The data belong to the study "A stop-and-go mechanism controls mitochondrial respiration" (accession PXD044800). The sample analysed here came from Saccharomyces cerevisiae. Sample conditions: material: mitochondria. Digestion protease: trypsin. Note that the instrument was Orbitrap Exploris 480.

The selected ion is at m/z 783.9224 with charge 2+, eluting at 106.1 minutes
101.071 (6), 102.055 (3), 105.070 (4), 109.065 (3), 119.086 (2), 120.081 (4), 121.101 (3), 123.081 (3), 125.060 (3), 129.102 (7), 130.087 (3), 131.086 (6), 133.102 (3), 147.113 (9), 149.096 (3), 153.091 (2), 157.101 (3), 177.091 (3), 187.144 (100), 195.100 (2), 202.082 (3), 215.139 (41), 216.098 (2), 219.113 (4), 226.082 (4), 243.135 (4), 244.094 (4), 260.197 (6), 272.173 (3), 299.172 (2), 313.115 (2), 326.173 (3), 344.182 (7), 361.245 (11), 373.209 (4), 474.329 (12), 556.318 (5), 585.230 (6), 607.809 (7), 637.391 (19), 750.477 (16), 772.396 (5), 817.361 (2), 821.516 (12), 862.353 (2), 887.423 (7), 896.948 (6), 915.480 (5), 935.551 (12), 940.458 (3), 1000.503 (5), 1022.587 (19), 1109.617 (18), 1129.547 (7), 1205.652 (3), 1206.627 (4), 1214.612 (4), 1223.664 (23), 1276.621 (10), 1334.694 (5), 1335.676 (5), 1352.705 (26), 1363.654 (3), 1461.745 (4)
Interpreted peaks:
- y1, 147.113
- y2, 260.197
- y3, 361.245
- y4, 474.329
- y5, 637.391
- y6, 750.477
- y7, 821.516
- y8, 935.551
- y9, 1022.587
- y10, 1109.617
- y11, 1223.664
- y12, 1352.705
- b2, 215.139
- b3, 344.182
- b8, 817.361
- y1-H2O, 129.102
- y1-NH3, 130.087
- y11-H2O, 1205.652
- y11-NH3, 1206.627
- y12-H2O, 1334.694
- y12-NH3, 1335.676
- b3-H2O, 326.173
- a2, 187.144
- internal NS, 202.082
- internal EN-CO, 216.098
- internal EN-H2O, 226.082
- internal LE, 243.135
- internal EN, 244.094
- internal NAL, 299.172
- Imm-E, 102.055
Leading candidate: TLENSSNALYLTLK
Est. probability: 0.99
Modifications: none | Molecular formula: C69H115N17O24 | Calculated mass: 1565.8301 Da | Precursor error: +0.1 ppm | Intensity explained: 73% | Cleavages seen: 12 of 13 | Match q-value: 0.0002 | Protein's organism: Saccharomyces cerevisiae | Neutral mass: 1565.830 Da